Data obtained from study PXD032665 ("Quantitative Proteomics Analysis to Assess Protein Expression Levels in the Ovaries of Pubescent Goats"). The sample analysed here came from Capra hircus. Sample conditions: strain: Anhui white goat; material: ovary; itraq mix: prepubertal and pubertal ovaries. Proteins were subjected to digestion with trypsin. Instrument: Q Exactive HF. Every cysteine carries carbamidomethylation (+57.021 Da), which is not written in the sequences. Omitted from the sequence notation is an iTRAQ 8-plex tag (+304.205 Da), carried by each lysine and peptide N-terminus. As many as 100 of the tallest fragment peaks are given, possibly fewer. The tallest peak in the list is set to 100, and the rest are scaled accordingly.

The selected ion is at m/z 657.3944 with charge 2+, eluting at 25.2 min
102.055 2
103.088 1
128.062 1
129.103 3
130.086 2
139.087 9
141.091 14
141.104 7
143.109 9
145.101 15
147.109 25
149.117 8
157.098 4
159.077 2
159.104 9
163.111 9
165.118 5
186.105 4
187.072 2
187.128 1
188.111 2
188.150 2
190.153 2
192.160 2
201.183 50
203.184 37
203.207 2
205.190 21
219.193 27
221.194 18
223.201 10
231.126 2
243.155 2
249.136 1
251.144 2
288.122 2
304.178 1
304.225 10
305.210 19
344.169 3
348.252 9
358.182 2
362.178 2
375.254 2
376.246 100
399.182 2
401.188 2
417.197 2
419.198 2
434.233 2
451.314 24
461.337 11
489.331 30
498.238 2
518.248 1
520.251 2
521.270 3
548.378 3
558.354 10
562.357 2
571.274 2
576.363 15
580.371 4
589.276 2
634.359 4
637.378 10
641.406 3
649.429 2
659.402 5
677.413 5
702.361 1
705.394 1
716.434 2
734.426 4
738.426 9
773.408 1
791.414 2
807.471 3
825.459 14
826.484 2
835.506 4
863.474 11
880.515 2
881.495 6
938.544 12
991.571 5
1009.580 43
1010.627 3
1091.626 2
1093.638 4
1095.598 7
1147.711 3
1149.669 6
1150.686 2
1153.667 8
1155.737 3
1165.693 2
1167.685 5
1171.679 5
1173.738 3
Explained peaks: 451.314 [y1 +K]; 637.378 [y3 +GE]; 738.426 [y4 +T]; 825.459 [y5 +S]; 938.544 [y6 +L]; 376.246 [b1 +A]; 489.331 [b2 +L]; 576.363 [b3 +S]; 677.413 [b4 +T]; 734.426 [b5 +G]; 863.474 [b6 +E]; 558.354 [b3-18]; 659.402 [b4-18]; 348.252 [a1]; 461.337 [a2]; 102.055 [immonium E]; 305.210 [intact tag]
Top candidate: ALSTGEK, 99%
Modified residues: only the fixed ones
Matched intensity: 37%
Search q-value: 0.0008
Order taken from the database: none